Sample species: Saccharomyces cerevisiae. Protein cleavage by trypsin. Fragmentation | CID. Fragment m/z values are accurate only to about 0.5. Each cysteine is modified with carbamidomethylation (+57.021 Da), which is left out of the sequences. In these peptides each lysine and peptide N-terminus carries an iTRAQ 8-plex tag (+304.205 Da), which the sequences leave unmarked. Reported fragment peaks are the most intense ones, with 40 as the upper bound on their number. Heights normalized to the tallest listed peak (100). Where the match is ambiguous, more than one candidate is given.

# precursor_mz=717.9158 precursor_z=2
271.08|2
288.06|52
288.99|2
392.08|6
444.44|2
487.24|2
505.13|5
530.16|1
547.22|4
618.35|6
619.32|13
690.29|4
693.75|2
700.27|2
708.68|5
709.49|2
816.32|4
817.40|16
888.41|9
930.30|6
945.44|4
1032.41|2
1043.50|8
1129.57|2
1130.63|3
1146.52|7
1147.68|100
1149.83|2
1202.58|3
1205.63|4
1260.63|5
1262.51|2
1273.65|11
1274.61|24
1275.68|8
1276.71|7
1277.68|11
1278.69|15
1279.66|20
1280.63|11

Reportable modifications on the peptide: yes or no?
None.

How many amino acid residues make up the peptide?
The peptide is 11 residues long.

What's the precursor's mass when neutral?
1433.817 Da [(m/z − 1.00728) × 2].

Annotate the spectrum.
y(2) at 288.06, y(5) at 547.22, y(6) at 618.35, y(8) at 816.32, y(9) at 930.30, y(10) at 1043.50, b(1) at 392.08, b(2) at 505.13, b(3) at 619.32, b(5) at 817.40, b(6) at 888.41, b(7) at 945.44, b(8) at 1032.41, b(9) at 1147.68, b(10) at 1260.63, y(2)-NH3 at 271.08, y(5)-NH3 at 530.16, b(2)-H2O at 487.24, b(9)-H2O at 1129.57, b(9)-NH3 at 1130.63, a(4) at 690.29

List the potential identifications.
SLNVVAGSDLR (secure)

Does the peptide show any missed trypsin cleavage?
No, none.

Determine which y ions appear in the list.
y2, y5, y6, y8, y9 and y10.

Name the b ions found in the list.
b1, b2, b3, b5, b6, b7, b8, b9 and b10.

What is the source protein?
Pyruvate kinase 1 (CDC19, P00549), residues 9 to 19.